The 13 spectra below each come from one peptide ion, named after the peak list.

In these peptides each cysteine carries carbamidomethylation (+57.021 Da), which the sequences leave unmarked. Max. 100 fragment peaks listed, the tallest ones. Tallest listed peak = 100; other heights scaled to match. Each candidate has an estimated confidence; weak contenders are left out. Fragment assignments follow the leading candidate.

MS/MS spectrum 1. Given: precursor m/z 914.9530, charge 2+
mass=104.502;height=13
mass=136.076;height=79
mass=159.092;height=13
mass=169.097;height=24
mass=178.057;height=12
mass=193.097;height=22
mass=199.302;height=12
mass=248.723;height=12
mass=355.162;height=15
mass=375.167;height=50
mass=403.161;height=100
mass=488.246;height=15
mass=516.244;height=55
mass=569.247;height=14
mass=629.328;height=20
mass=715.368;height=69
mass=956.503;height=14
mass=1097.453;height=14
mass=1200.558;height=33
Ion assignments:
715.37	y6
956.50	y9 +GAL
403.16	b4
516.24	b5 +L
629.33	b6 +L
375.17	a4
488.25	a5
355.16	internal PEQ
136.08	immonium Y
Best match: [Gln->pyro-Glu]-QAGYLLDEGALPEQVDK - fairly confident, 90%

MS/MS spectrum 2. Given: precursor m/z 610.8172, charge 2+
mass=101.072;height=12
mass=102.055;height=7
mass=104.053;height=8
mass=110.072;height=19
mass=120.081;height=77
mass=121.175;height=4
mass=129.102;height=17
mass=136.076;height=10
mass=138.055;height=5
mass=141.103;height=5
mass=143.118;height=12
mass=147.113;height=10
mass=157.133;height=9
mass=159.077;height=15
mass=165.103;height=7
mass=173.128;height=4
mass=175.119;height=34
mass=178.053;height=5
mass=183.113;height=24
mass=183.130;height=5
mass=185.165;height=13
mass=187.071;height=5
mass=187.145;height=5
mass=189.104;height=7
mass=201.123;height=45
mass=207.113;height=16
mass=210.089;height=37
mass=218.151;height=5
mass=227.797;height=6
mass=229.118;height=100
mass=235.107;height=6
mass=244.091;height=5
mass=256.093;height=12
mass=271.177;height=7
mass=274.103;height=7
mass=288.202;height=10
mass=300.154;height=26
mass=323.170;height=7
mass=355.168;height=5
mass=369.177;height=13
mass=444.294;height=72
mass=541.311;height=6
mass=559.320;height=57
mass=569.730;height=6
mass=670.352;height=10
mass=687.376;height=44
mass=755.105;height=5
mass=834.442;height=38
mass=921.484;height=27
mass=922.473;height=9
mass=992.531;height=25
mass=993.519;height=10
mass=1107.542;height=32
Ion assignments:
175.12	y1 +R
288.20	y2 +L
444.29	y4 +GV
559.32	y5 +D
687.38	y6 +Q
834.44	y7 +F
921.48	y8 +S
992.53	y9 +A
1107.54	y10 +D
229.12	b2 +ID
300.15	b3 +A
271.18	y2-NH3
541.31	y5-H2O
670.35	y6-NH3
369.18	b4-H2O
201.12	a2
159.08	internal AS
187.07	internal DA
207.11	internal SF-CO
235.11	internal SF
244.09	internal QD
256.09	internal DAS-H2O
274.10	internal DAS
101.07	immonium Q
120.08	immonium F
Best match: IDASFQDGVLR - confident, 99%

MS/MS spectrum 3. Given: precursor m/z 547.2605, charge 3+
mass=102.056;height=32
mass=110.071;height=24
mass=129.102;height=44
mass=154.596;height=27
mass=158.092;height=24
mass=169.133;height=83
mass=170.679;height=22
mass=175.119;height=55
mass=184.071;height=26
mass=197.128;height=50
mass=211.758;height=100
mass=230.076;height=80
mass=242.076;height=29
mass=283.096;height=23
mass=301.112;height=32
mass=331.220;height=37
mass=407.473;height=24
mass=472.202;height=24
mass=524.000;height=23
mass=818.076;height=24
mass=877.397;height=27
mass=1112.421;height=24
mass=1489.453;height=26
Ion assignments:
175.12	y1 +R
331.22	y2 +R
230.08	b2 +ND
301.11	b3 +A
158.09	y1-NH3
102.06	immonium E
Best match: NDAPVVEEPQDDRR - fairly confident, 90%

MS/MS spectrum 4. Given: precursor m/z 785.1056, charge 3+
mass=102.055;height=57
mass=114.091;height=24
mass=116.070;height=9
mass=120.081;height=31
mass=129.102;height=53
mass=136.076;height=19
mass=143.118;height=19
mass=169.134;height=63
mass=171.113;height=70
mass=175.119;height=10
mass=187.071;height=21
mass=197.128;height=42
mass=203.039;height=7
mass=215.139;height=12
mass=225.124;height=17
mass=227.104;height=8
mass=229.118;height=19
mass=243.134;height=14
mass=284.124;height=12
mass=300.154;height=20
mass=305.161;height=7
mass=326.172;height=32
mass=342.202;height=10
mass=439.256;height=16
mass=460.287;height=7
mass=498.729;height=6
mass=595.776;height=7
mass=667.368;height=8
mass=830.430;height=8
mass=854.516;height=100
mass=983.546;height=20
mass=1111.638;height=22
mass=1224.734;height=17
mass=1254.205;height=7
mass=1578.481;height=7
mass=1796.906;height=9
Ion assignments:
175.12	y1 +R
460.29	y4 +ATL
854.52	y8
983.55	y9 +E
1111.64	y10 +K
1224.73	y11 +L
171.11	b2 +LG
300.15	b3 +E
143.12	a2
284.12	internal GEP
326.17	internal EPV
342.20	internal VEI
439.26	internal PVEI
667.37	internal PVEIVE
102.06	immonium E
136.08	immonium Y
Best match: LGEPVEIVEYLKEPPSLATLR - fairly confident, 90%

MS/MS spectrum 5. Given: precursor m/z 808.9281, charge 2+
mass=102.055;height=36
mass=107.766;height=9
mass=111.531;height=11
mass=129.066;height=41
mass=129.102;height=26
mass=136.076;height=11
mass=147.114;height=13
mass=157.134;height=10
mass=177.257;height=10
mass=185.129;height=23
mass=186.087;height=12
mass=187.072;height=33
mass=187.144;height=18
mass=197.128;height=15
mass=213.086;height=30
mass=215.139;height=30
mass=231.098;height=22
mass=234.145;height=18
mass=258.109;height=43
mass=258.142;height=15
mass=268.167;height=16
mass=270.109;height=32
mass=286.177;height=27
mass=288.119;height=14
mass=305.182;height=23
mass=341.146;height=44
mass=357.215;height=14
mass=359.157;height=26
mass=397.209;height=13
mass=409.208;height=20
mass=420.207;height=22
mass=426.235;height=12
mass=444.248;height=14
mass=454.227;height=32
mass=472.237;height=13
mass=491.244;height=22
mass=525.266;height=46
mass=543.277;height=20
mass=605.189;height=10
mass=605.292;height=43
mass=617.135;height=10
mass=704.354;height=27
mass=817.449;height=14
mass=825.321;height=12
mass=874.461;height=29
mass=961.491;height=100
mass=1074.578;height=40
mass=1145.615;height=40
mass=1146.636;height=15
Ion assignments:
147.11	y1 +K
234.15	y2 +S
305.18	y3 +A
420.21	y4 +D
491.24	y5 +A
605.29	y6 +N
704.35	y7 +V
817.45	y8 +L
874.46	y9 +G
961.49	y10 +S
1074.58	y11 +I
1145.62	y12 +A
129.07	b2 +AG
258.11	b3 +E
359.16	b4 +T
472.24	b5 +L
543.28	b6 +A
129.10	y1-H2O
341.15	b4-H2O
454.23	b5-H2O
525.27	b6-H2O
444.25	a5
157.13	internal LA-CO
185.13	internal LA
186.09	internal NA
187.07	internal GE
187.14	internal TL-CO
197.13	internal TL-H2O
213.09	internal ET-H2O
215.14	internal TL
231.10	internal ET
268.17	internal TLA-H2O
270.11	internal GET-H2O
286.18	internal TLA
288.12	internal GET
357.22	internal SGLV
102.06	immonium E
Best match: AGETLAISGLVNADASK - confident, 99%

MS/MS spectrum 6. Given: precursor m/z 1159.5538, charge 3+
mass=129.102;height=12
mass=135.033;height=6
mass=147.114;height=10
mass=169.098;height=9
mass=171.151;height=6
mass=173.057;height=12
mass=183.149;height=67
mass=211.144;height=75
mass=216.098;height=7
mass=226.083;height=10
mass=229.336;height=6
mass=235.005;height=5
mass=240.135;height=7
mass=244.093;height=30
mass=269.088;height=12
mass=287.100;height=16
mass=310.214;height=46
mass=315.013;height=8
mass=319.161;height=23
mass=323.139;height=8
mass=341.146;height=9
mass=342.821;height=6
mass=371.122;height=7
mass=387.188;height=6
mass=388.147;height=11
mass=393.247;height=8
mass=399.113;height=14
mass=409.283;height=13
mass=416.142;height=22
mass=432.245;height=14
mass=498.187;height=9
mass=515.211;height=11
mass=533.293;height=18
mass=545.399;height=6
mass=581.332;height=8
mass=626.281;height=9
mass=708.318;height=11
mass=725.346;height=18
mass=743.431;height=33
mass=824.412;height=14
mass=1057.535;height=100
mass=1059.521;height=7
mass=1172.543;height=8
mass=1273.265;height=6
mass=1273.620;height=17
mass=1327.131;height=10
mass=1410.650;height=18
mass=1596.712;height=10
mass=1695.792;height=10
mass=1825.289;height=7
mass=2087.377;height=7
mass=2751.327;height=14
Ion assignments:
147.11	y1 +K
319.16	y3 +GD
432.25	y4 +L
533.29	y5 +T
743.43	y7 +PL
1057.54	y10 +PGC
1172.54	y11 +D
1273.62	y12 +T
1410.65	y13 +H
1327.13	y25 2+
173.06	b2 +GD
287.10	b3 +N
416.14	b4 +E
626.28	b6 +PI
725.35	b7 +V
824.41	b8 +V
129.10	y1-H2O
269.09	b3-H2O
399.11	b4-NH3
708.32	b7-NH3
388.15	a4
183.15	internal PI-CO
211.14	internal PI
216.10	internal TN
226.08	internal NE-H2O
244.09	internal NE
310.21	internal PIV
341.15	internal NEP
387.19	internal TLGD
409.28	internal PIVV
Best match: GDNEPIVVGEDTNIQEGSVLHTDPGCPLTLGDK - fairly confident, 90%

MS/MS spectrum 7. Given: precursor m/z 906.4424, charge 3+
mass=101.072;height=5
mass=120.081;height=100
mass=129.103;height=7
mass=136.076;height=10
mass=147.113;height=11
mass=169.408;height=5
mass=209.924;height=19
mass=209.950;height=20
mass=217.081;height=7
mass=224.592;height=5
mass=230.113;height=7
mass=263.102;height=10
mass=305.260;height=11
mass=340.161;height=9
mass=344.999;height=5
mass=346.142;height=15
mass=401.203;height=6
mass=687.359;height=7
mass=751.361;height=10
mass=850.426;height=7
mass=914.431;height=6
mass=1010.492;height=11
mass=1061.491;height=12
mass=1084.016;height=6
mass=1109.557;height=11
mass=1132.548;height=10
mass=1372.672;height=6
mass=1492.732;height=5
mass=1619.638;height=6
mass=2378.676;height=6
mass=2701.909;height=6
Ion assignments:
147.11	y1 +K
751.36	y6
914.43	y7 +Y
1061.49	y8 +F
1132.55	y9 +A
340.16	b4
1010.49	b11
1109.56	b12 +V
129.10	y1-H2O
850.43	y7-CH4SO
217.08	internal DT
230.11	internal TQ
263.10	internal FD
401.20	internal DTLA
101.07	immonium Q
120.08	immonium F
136.08	immonium Y
Best match: APGNPTTSNLGVFDTLAFYTQDM[Oxidation]IK - fairly confident, 90%

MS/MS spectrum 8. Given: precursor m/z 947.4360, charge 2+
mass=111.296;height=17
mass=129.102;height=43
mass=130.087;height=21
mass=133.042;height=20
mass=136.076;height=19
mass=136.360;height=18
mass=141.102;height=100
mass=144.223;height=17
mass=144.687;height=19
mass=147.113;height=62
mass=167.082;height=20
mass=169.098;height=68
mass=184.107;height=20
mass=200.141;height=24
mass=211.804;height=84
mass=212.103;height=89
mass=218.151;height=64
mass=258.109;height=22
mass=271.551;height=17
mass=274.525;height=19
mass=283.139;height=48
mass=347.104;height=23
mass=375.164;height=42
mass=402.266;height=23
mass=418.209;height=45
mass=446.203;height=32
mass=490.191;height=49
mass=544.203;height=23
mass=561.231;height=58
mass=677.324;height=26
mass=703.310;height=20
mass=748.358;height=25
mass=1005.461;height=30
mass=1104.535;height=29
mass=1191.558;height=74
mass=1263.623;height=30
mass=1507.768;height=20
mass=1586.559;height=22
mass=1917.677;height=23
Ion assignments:
147.11	y1 +K
218.15	y2 +A
402.27	y4 +AI
677.32	y6 +CD
748.36	y7 +A
1005.46	y9 +QE
1104.54	y10 +V
1191.56	y11 +S
169.10	b2 +AP
283.14	b3 +N
446.20	b4 +Y
561.23	b5 +D
703.31	b7 +AA
129.10	y1-H2O
130.09	y1-NH3
200.14	y2-H2O
544.20	b5-NH3
141.10	a2
418.21	a4
184.11	internal PN-CO
212.10	internal PN
258.11	internal QE
347.10	internal ACD
375.16	internal PNY
490.19	internal PNYD
133.04	immonium C(cam)
136.08	immonium Y
Best match: APNYDAASVQEACDAIAK - confident, 99%

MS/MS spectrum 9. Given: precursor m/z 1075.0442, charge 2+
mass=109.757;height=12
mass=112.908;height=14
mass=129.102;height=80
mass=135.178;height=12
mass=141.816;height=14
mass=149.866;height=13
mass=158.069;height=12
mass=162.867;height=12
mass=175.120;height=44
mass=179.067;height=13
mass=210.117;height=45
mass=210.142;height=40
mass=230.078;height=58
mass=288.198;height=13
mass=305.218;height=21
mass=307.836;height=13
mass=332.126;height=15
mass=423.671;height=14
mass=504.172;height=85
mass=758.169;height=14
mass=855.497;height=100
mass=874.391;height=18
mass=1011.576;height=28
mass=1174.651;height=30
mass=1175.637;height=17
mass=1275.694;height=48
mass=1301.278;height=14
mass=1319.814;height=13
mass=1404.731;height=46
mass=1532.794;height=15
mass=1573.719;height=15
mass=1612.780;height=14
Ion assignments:
175.12	y1 +R
288.20	y2 +L
855.50	y7
1011.58	y9 +GV
1174.65	y10 +Y
1275.69	y11 +T
1404.73	y12 +E
332.13	b3 +[Gln->pyro-Glu]-QYG
504.17	b5 +GD
874.39	b8 +IKE
230.08	internal GGD
Best match: [Gln->pyro-Glu]-QYGGDIKETYGVPVEEILR - confident, 99%

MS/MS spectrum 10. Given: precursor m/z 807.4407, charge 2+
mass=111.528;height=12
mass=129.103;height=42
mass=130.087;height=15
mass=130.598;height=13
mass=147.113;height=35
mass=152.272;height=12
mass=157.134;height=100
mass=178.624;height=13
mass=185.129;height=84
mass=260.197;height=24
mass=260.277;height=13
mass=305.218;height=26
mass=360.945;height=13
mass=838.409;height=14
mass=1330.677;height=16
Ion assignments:
147.11	y1 +K
260.20	y2 +I
1330.68	y12
185.13	b2 +AI
129.10	y1-H2O
130.09	y1-NH3
157.13	a2
Best match: AIVDGLEDVKAQDIK - fairly confident, 90%

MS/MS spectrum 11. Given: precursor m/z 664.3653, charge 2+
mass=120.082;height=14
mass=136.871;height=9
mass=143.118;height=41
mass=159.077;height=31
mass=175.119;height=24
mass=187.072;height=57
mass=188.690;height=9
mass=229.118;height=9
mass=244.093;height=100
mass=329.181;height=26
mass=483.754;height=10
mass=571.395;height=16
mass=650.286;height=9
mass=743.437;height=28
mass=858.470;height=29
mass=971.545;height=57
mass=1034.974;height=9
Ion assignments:
175.12	y1 +R
571.40	y5
743.44	y7 +GD
858.47	y8 +D
971.55	y9 +L
187.07	b2 +DA
244.09	b3 +G
159.08	a2
229.12	internal LD
Best match: DAGILDGDLLAVR - confident, 99%

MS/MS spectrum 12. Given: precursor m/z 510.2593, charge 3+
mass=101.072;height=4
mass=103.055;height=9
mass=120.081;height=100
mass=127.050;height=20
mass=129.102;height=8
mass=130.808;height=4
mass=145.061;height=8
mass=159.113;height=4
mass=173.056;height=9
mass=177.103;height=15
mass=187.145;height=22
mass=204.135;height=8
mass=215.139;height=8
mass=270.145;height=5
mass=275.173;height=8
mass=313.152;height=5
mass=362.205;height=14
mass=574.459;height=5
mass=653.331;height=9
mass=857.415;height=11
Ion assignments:
204.14	y2 +GK
275.17	y3 +A
362.21	y4 +S
653.33	y7 +GSF
857.42	y9 +GF
173.06	b2 +GD
129.10	y1-H2O
145.06	a2
187.15	internal TL-CO
215.14	internal TL
120.08	immonium F
Best match: GDSVTLVGFGSFSAGK - fairly confident, 90%

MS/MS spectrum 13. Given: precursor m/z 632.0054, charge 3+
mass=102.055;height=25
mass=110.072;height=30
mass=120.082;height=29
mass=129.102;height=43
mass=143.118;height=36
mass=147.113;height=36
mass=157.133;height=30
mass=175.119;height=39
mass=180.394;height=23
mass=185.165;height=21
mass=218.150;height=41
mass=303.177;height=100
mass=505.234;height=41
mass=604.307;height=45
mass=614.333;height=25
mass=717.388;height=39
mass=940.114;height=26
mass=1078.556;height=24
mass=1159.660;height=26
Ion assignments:
175.12	y1 +R
303.18	y2 +Q
505.23	y4 +SD
604.31	y5 +V
717.39	y6 +L
1078.56	b11
157.13	a2
110.07	immonium H
Best match: ALLDAHADSLAVLVSDQR - fairly confident, 90%

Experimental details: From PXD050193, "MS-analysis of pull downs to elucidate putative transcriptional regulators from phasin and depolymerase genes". Sample from Cupriavidus necator H16. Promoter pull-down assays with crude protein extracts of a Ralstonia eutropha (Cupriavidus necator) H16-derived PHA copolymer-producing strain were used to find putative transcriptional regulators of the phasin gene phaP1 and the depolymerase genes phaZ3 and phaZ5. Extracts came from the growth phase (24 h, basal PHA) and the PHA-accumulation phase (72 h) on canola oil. Proteins were cut into peptides with trypsin. Analysis was carried out on Q Exactive HF. Multiply charged fragments may be listed at their singly charged m/z, since the data were charge-deconvoluted.